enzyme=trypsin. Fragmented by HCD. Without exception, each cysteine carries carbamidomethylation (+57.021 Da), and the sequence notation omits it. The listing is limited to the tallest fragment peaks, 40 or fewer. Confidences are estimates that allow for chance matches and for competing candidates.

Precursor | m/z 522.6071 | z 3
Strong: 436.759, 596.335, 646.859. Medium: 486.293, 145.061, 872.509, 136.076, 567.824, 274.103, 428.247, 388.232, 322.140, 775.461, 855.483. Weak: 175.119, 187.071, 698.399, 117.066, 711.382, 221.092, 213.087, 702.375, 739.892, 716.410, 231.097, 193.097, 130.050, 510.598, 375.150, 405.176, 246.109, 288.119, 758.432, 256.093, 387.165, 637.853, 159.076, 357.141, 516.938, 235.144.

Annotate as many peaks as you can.
175.119 y1 +R | 775.461 y6 | 388.232 y6(2+) | 872.509 y7 +P | 436.759 y7(2+) | 486.293 y8(2+) +V | 567.824 y9(2+) +Y | 596.335 y10(2+) +G | 646.859 y11(2+) +T | 711.382 y12(2+) +E | 739.892 y13(2+) +G | 145.061 b2 +SG | 274.103 b3 +E | 375.150 b4 +T | 758.432 y6-NH3 | 855.483 y7-NH3 | 428.247 y7-NH3(2+) | 637.853 y11-H2O(2+) | 702.375 y12-H2O(2+) | 256.093 b3-H2O | 357.141 b4-H2O | 117.066 a2 | 246.109 a3 | 159.076 int(TG) | 187.071 int(GE) | 193.097 int(GY-CO) | 213.087 int(ET-H2O) | 221.092 int(GY) | 231.097 int(ET) | 288.119 int(GET) | 322.140 int(TGY) | 698.399 int(PPAYLR) | 136.076 imm. Y

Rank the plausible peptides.
SGETGYVPPAYLRR
Est. probability: 0.99

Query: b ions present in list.
b2, b3 and b4.